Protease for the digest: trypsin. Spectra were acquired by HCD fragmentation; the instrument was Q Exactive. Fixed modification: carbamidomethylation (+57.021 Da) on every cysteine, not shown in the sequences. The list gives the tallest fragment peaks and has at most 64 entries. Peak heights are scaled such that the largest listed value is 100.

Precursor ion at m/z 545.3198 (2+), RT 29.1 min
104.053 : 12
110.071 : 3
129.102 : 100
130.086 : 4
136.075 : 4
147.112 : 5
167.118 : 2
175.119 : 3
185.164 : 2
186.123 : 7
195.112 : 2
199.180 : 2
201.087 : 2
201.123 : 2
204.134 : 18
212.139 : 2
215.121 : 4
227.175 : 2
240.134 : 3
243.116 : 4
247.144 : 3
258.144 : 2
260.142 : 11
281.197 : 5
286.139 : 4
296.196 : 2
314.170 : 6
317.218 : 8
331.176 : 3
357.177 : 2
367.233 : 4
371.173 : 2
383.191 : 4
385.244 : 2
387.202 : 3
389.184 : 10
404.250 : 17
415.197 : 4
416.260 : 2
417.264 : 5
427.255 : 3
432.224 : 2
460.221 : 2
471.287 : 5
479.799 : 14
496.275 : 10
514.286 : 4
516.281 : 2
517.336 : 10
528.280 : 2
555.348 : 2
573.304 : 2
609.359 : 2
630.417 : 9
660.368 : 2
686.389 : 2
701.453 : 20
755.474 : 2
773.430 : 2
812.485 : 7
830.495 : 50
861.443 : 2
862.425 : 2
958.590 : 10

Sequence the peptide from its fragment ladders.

The 2+ precursor ion, m/z 545.3198, has neutral mass 1088.625 Da.

The y series goes from the C-terminus, and its starting value is water plus a proton (19.018):
y1 147.112: +128.094 = K
y2 204.134: +57.022 = G
y3 317.218: +113.084 = L/I
y4 404.250: +87.032 = S
y5 517.336: +113.086 = L/I
y6 630.417: +113.081 = L/I
y7 701.453: +71.036 = A
y8 830.495: +129.042 = E
y9 958.590: +128.095 = K
Interval from the last y ion to the full peptide (MH+): 131.04 = M

b ladder as read from the N-terminus, with a proton (1.007) as the base:
b2 260.142: +259.135 = a gap that could be K + M
b3 389.184: +129.042 = E
b4 460.221: +71.037 = A
b5 573.304: +113.083 = L/I
b6 686.389: +113.085 = L/I

The matched peptide is MKEALLSIGK, calculated mass 1088.626 Da. The mass differences alone cannot distinguish L from I.

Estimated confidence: firm, 99%
Fragment matches: y1+ 147.112 | y2+ 204.134 | y3+ 317.218 | y4+ 404.250 | y5+ 517.336 | y6+ 630.417 | y7+ 701.453 | y8+ 830.495 | y9+ 958.590 | y9++ 479.799 | b2+ 260.142 | b3+ 389.184 | b4+ 460.221 | b5+ 573.304 | b6+ 686.389 | y1-H2O+ 129.102 | y1-NH3+ 130.086 | y2-H2O+ 186.123 | y8-H2O+ 812.485 | y9-NH3++ 471.287 | b2-NH3+ 243.116 | b3-H2O+ 371.173 | a4+ 432.224 | internal LL-CO 199.180 | internal EA 201.087 | internal LS 201.123 | internal LL 227.175 | internal KE-H2O 240.134 | internal KE 258.144 | internal EAL 314.170 | internal ALLS 385.244 | internal EALL 427.255 | M immonium 104.053